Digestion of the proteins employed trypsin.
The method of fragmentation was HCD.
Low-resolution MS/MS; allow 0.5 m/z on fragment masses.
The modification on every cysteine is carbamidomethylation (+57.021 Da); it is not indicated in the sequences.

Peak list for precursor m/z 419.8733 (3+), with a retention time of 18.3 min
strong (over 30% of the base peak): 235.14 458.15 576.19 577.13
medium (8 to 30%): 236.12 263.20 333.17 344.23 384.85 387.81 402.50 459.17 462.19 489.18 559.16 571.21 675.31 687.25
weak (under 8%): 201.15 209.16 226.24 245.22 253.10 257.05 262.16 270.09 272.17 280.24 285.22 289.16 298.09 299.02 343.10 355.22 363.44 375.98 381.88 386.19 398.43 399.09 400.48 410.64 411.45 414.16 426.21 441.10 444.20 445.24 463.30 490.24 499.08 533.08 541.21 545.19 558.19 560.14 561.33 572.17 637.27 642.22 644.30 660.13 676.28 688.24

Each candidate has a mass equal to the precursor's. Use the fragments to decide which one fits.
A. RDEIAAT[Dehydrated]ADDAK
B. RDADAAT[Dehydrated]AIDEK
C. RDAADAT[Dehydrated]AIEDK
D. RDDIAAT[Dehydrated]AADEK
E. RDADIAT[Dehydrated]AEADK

RDADIAT[Dehydrated]AEADK, candidate E.

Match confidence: good, 90%
Matched peaks: 262.16 (y2), 272.17 (b2), 333.17 (y3), 343.10 (b3), 344.23 (y7++), 444.20 (y4-H2O), 458.15 (b4 or y9++), 462.19 (y4), 571.21 (b5), 572.17 (b5 iso1), 642.22 (b6), 687.25 (y7), 688.24 (y7 iso1)